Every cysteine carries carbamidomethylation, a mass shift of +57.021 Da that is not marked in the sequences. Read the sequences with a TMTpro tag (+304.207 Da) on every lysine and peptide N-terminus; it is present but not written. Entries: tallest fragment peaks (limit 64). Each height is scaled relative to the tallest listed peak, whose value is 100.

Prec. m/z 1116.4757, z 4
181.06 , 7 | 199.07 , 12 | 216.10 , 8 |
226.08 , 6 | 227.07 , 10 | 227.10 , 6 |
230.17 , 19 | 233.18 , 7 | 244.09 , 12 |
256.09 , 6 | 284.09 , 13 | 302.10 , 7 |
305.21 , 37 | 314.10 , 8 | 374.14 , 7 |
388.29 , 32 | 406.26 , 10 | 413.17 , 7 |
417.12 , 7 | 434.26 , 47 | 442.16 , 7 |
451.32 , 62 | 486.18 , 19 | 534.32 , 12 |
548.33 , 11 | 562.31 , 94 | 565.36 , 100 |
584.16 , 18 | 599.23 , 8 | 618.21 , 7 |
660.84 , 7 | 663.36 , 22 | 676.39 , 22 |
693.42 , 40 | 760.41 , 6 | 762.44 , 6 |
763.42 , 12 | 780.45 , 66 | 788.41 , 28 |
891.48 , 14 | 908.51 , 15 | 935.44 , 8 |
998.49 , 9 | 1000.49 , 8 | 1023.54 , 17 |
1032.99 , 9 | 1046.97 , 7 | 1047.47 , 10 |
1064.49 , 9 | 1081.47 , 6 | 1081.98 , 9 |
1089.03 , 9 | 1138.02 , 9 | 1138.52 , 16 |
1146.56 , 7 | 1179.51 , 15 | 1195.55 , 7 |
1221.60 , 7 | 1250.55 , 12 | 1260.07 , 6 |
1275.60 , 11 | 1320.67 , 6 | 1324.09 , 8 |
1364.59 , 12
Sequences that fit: {"EQPEM(+15.99)EDANS(+79.97)EKS(+79.97)INEENGEVS(+79.97)EDQSQNK": "high, 95%"}
Modifications: oxidation on M5, phosphorylation on S10, phosphorylation on S13 and phosphorylation on S22 | Molecular formula: C153[13C]21H282N41[15N]6O80P3S | Precursor mass error: -3.7 ppm | Explained intensity: 75% | Backbone bonds with an ion: 15 of 28 | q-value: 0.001 | Protein's organism: Homo sapiens | Precursor neutral mass: 4461.874 Da
Annotated peaks: y1 +K (451.32), y2 +N (565.36), y3 +Q (693.42), y4 +S (780.45), y5 +Q (908.51), y6 +D (1023.54), b1 +E (434.26), b2 +Q (562.31), b4 +PE (788.41), b5 +M(+15.99) (935.44), b6 +E (1064.49), b7 +D (1179.51), b8 +A (1250.55), b9 +N (1364.59), b12²⁺ +S(+79.97)EK (1046.97), y2-NH3 (548.33), y3-NH3 (676.39), y4-H2O (762.44), y4-NH3 (763.42), y5-NH3 (891.48), y8-H3PO4 (1221.60), y9-H3PO4 (1320.67), y9-H3PO4²⁺ (660.84), b6-CH4SO (1000.49), b13-H3PO4²⁺ (1081.47), b14-H3PO4²⁺ (1138.02), b17-H3PO4²⁺ (1324.09), a1 (406.26), a2 (534.32), a4 (760.41), int QS (216.10), int NE-H2O (226.08), int PE (227.10), int NE (244.09), int PEM(+15.99) (374.14), int PEM(+15.99)ED (618.21), intact tag (305.21), b12²⁺ 13C (1047.47), b13-H3PO4²⁺ 13C (1081.98), b14-H3PO4²⁺ 13C (1138.52)

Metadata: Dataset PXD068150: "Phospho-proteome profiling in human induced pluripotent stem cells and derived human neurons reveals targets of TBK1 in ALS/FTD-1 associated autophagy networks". The specimen is from Homo sapiens. Sample details: method: TMTpro 18-plex, Orbitrap HCD MS2. The digestion used trypsin. Fragmentation: HCD.